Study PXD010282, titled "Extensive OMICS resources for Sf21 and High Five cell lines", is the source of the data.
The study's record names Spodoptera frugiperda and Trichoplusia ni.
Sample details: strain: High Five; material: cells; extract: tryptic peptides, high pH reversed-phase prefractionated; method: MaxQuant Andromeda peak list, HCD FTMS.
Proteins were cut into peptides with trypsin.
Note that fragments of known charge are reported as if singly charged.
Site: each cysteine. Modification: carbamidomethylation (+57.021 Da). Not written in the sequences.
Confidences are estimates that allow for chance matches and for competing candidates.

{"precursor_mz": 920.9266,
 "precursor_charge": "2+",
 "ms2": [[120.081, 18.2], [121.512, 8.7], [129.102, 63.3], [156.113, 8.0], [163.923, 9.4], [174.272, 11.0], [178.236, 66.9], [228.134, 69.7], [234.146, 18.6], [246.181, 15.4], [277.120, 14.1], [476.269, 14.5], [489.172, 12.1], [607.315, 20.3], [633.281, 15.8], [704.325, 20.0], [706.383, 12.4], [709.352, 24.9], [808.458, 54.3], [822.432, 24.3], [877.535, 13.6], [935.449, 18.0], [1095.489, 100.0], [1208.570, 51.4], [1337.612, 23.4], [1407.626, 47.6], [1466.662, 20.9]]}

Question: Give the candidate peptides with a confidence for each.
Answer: INFEEICNDVMLESK
ID confidence: confident

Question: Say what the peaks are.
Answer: 120.08: immonium F, 129.10: y1-H2O, 228.13: b2, 234.15: y2, 277.12: int FE, 476.27: y4, 607.32: y5, 633.28: b5, 706.38: y6, 935.45: y8, 1095.49: y9, 1208.57: y10, 1337.61: y11, 1466.66: y12